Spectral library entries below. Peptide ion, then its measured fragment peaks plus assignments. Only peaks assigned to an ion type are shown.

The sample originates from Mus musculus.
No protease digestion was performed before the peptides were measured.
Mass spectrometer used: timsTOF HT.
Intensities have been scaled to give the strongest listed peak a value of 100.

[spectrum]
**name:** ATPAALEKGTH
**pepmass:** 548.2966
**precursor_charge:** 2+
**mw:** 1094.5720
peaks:
923.495=22% <y9+>; 826.436=15% <y8+>; 755.405=21% <y7+>; 684.365=3% <y6+>; 666.357=3% <y6-H2O+>; 571.280=19% <y5+>; 539.288=9% <precursor-H2O++>; 512.769=6% <y10++>; 462.256=100% <y9++>; 462.242=8% <b10-NH3++>;
453.250=4% <y9-H2O++>; 442.238=3% <y4+>; 413.721=6% <y8++>; 341.188=2% <b4+>; 314.146=5% <y3+>; 240.133=2% <int. PAA>
Certainty: 0.99

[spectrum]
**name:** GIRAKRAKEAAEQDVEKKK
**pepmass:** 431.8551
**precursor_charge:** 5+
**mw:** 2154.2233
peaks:
874.505=18% <y7+>; 762.918=57% <b14++>; 754.907=18% <b14-NH3++ isotope>; 754.412=17% <b14-NH3++>; 746.444=36% <y6+>; 705.403=21% <b13++>; 641.376=97% <b12++>; 632.864=20% <b12-NH3++>; 631.415=27% <y5+>; 576.854=100% <b11++>;
573.317=16% <y10++>; 568.342=27% <b11-NH3++>; 541.337=67% <b10++>; 537.797=23% <y9++>; 532.823=28% <b10-NH3++>; 532.347=87% <y4+>; 514.338=59% <y4-H2O+>; 508.949=41% <b14+++>; 505.819=66% <b9++>; 502.278=24% <y8++>;
497.310=42% <b9-NH3++>; 496.813=31% <b9-H2O++>; 493.270=43% <y8-H2O++>; 441.297=51% <b8++>; 429.242=27% <y7-NH3++>; 428.749=22% <y7-H2O++>; 428.655=20% <precursor-NH3^5 isotope>; 428.452=19% <precursor-NH3^5>; 427.922=37% <b12+++>; 403.304=46% <y3+>;
386.245=31% <int. EKK>; 385.294=14% <y3-H2O+>; 384.907=35% <b11+++>; 377.249=14% <b7++>; 368.233=20% <int. EKK-H2O>; 361.227=33% <b10+++>; 337.550=28% <b9+++>; 316.212=17% <y5++>; 275.209=24% <y2+>; 257.200=20% <y2-H2O+>
Certainty: 0.99